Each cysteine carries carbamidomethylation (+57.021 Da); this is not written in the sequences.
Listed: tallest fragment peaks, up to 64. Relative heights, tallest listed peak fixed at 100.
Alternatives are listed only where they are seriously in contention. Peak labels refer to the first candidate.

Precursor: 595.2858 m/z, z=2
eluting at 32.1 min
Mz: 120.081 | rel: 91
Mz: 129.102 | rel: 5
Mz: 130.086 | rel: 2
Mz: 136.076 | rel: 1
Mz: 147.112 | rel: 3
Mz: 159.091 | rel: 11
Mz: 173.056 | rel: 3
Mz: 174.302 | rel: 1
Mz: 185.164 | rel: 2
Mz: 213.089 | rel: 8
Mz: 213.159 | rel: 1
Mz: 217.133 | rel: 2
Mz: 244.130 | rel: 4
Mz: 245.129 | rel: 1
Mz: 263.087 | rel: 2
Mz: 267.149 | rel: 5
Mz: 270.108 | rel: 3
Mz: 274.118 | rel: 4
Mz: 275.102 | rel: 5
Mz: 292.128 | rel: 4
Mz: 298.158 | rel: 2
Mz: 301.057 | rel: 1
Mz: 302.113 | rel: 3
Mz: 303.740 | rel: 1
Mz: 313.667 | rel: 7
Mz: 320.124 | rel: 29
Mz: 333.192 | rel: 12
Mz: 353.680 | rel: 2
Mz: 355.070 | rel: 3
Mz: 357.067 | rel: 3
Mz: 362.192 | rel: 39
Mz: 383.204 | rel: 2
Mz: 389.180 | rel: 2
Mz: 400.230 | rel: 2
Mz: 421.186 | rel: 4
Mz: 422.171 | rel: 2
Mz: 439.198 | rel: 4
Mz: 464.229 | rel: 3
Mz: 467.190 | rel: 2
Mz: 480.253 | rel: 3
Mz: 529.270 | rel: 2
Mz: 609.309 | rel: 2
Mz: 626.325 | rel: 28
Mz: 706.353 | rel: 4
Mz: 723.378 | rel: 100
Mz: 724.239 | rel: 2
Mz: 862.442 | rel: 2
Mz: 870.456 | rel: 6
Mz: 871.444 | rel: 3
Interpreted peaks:
120.081 → Imm-F
173.056 → b2
217.133 → internal-FP-CO
244.130 → y2
245.129 → internal-FP
292.128 → a3
302.113 → b3-H2O
313.667 → y5++
320.124 → b3
353.680 → y6-NH3++
362.192 → y6++
383.204 → y3-NH3
400.230 → y3
439.198 → a4
467.190 → b4
480.253 → internal-PPER
529.270 → y4
609.309 → y5-NH3
626.325 → y5
706.353 → y6-NH3
723.378 → y6
870.456 → y7
Likeliest peptide: GDFFPPERPQ (confidence 99%)
Elemental formula: C55H76N14O16 | Calculated mass: 1188.5564 Da | Error: +0.6 ppm | Share of listed intensity explained: 78% | Backbone bonds with an ion: 7 of 9 | Precursor neutral mass: 1188.557 Da | Specificity: one end was not made by the enzyme | Order not shown by the fragments: G1-D2, P9-Q10

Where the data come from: The sample analysed here came from Homo sapiens. The digesting enzyme was trypsin. Run on Q Exactive HF, fragmented with HCD.